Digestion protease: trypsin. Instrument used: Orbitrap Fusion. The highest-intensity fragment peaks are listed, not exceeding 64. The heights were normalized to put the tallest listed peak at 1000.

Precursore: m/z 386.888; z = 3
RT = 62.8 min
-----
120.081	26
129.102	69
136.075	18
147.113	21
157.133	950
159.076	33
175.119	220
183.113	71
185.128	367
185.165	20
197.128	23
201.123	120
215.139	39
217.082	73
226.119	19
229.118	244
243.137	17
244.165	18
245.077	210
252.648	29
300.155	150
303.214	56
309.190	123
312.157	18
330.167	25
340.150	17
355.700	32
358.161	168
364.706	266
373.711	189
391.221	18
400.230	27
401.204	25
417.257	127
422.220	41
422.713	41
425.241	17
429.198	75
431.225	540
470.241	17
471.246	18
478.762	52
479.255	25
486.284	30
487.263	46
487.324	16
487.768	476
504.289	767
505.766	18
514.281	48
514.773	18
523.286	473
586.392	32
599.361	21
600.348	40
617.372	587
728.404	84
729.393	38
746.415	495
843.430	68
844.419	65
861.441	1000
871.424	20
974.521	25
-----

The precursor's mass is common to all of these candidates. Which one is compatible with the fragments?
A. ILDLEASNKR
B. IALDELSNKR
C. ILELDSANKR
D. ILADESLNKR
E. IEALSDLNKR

B (IALDELSNKR). Series b and y, matched ions: 6 for A, 15 for B, 4 for C, 10 for D and 6 for E.

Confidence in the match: confident
Explained peaks:
861.441 y7
157.133 a2
504.289 y4
617.372 y5
431.225 y7^2+
746.415 y6
487.768 y8^2+
523.286 y9^2+
185.128 b2
364.706 y6-H2O^2+
229.118 internal LD
175.119 y1
245.077 internal DE
373.711 y6^2+
358.161 internal LDE
300.155 internal ALD
417.257 y3
309.190 y5^2+
201.123 internal LS
728.404 y6-H2O
429.198 internal ALDE
217.082 internal DE-CO
183.113 internal LS-H2O
843.430 y7-H2O
844.419 y7-NH3
303.214 y2
478.762 y8-H2O^2+
514.281 y9-H2O^2+
487.263 y4-NH3
422.220 y7-H2O^2+
422.713 y7-NH3^2+
600.348 y5-NH3
729.393 y6-NH3
486.284 y4-H2O
252.648 y4^2+
400.230 y3-NH3
479.255 y8-NH3^2+
330.167 internal ELS
974.521 y8
599.361 y5-H2O
312.157 internal ELS-H2O
471.246 internal LDEL
514.773 y9-NH3^2+
340.150 internal LDE-H2O